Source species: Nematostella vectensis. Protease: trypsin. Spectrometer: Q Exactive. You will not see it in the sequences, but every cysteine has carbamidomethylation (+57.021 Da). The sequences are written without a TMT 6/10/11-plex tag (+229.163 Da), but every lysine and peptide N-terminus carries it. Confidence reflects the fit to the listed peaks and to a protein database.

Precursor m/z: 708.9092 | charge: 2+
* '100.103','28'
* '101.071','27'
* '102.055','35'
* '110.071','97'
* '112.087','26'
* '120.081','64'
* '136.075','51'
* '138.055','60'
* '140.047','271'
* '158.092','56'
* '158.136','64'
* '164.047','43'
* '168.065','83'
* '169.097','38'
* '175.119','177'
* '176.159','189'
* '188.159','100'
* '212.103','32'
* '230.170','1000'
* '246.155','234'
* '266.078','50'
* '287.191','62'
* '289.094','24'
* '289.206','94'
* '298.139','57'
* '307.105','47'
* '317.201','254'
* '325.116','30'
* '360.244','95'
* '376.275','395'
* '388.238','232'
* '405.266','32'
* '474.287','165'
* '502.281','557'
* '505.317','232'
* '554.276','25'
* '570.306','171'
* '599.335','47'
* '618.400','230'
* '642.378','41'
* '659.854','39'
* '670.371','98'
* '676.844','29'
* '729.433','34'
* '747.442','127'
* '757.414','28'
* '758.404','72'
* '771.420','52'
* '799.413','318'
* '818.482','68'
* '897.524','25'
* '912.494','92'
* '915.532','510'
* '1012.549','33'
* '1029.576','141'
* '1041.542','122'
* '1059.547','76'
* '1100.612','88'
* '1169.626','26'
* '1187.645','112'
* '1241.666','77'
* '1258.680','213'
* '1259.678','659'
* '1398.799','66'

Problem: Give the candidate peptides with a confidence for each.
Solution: SANPAEIEK
Conf.: 99%

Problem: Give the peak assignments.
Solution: 102.055 [E immonium], 169.097 [internal PA], 212.103 [internal NP], 230.170 [tag ion], 289.206 [a1], 298.139 [internal PAE], 317.201 [b1], 360.244 [a2], 376.275 [y1], 388.238 [b2], 474.287 [a3], 502.281 [b3], 505.317 [y2], 599.335 [b4], 618.400 [y3], 642.378 [a5], 670.371 [b5], 729.433 [y4-H2O], 747.442 [y4], 771.420 [a6], 799.413 [b6], 818.482 [y5], 897.524 [y6-H2O], 912.494 [b7], 915.532 [y6], 1012.549 [y7-NH3], 1029.576 [y7], 1041.542 [b8], 1100.612 [y8]

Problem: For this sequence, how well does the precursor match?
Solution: The calculated m/z comes out at 708.9086, for an error of +0.9 ppm.

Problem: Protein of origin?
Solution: tRNA (guanine(26)-N(2))-dimethyltransferase (NEMVEDRAFT_v1g238527, A7RIG7), residues 584 to 592.

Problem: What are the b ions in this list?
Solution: b1, b2, b3, b4, b5, b6, b7 and b8.